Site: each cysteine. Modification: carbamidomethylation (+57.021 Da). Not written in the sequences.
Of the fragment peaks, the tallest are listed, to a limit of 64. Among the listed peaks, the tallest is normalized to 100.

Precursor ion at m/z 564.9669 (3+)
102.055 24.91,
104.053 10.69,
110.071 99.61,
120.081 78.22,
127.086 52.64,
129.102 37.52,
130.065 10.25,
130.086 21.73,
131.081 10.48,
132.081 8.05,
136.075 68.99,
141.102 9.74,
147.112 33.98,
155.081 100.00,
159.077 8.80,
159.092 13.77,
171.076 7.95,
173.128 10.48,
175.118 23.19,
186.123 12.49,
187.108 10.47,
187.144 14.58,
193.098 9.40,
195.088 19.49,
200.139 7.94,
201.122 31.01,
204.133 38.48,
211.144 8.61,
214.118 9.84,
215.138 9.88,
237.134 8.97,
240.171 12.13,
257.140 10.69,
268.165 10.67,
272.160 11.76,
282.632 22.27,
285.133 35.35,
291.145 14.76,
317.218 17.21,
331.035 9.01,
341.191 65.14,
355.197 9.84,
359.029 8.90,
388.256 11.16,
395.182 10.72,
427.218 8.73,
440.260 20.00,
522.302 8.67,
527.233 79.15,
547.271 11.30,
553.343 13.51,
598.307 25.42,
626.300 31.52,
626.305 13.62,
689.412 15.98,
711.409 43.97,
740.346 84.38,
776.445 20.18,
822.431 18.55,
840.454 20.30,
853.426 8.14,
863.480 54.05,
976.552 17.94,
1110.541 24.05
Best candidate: HFQNVNIESALVHGK (secure)
Chemical formula: C75H117N23O22 | Calculated monoisotopic mass: 1691.8744 Da | Precursor error: +2.7 ppm | Bonds covered: 11 of 14 | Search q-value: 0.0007 | Source protein: Scd5 protein (DASC09_048590, A0AAV5QS02) | Measured neutral mass: 1691.879 Da | Stretches of unproven order: H1-F2, Q3-N4, S9-A10
Ion assignments:
110.071 immonium H
740.346 b6
527.233 b4
120.081 immonium F
341.191 y3
711.409 y7
204.133 y2
129.102 y1-H2O
285.133 b2
147.112 y1
598.307 a5
102.055 immonium E
130.086 y1-NH3
840.454 y8
440.260 y4
195.088 int. HG
626.305 b5
553.343 y5
186.123 y2-H2O
272.160 int. SAL
395.182 b3-H2O
257.140 a2
131.081 int. SA-CO
187.108 y2-NH3
214.118 int. NV
237.134 int. VH
159.077 int. SA
427.218 b7 2+
853.426 b7

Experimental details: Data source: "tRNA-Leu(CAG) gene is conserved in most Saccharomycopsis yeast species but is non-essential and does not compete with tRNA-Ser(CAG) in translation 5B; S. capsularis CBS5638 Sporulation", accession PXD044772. Origin (species): Saccharomycopsis capsularis. The study asks whether the conserved tRNA-Leu(CAG) gene in Saccharomycopsis yeasts causes CUG codons to be read as leucine as well as serine, especially during meiosis and sporulation. This dataset holds label-free proteomics of sporulating Saccharomycopsis capsularis CBS5638 cultures, processed either as column-fractionated peptides or as whole cell lysates. The aim is to detect which amino acid is found at CUG codon sites. Sample conditions: strain: CBS5638; material: cells; treatment: sporulation; time: 24 days; medium: YM agar. Enzyme: trypsin. Acquisition was done on Q Exactive. Fragments with a clear isotope pattern were recalculated as singly charged ions.